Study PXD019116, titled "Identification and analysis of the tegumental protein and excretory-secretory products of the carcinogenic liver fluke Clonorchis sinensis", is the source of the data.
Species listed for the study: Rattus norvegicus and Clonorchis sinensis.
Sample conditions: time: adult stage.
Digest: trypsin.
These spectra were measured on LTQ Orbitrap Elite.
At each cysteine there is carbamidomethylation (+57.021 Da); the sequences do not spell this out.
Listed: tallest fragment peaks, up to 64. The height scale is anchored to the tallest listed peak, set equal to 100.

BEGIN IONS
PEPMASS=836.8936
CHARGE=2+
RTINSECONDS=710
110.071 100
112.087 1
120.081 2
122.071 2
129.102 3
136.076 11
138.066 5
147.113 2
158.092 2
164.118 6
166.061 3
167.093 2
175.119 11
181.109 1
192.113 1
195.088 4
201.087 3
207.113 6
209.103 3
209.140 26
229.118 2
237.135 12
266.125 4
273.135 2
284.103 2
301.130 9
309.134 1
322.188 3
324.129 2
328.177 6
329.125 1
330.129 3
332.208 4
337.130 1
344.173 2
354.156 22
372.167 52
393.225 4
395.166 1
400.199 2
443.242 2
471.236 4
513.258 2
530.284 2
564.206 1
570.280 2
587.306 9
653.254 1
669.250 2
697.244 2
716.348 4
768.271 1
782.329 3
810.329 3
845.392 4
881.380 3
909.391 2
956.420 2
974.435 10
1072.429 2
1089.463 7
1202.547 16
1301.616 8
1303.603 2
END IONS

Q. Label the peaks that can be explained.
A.
imm(H)	110.071
imm(R-NH3)	112.087
imm(F)	120.081
imm(Y)	136.076
y1-NH3	158.092
int GH-CO	167.093
y1	175.119
int HA-CO	181.109
int GH	195.088
a2	207.113
int HA	209.103
int HV-CO	209.140
int LD	229.118
int HV	237.135
int GHA	266.125
int YH-CO	273.135
int YH	301.130
y2	322.188
int EGH	324.129
a3	344.173
b3-H2O	354.156
b3	372.167
y3	393.225
int EGHA	395.166
int YHV	400.199
a4	443.242
b4	471.236
y4-NH3	513.258
y4	530.284
y5-NH3	570.280
y5	587.306
y6	716.348
y7	845.392
y8-H2O	956.420
y8	974.435
y9-NH3	1072.429
y9	1089.463
y10	1202.547
y11	1301.616

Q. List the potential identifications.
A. AYHVLDEEEGHAFR
Est. probability: 99%
Next best: none found

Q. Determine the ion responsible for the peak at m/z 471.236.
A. The peak at m/z 471.236 is assigned to b4, which represents the first 4 residues (AYHV), charge 1+.

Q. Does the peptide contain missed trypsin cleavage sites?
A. It has none.

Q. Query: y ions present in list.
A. y1, y2, y3, y4, y5, y6, y7, y8, y9, y10 and y11.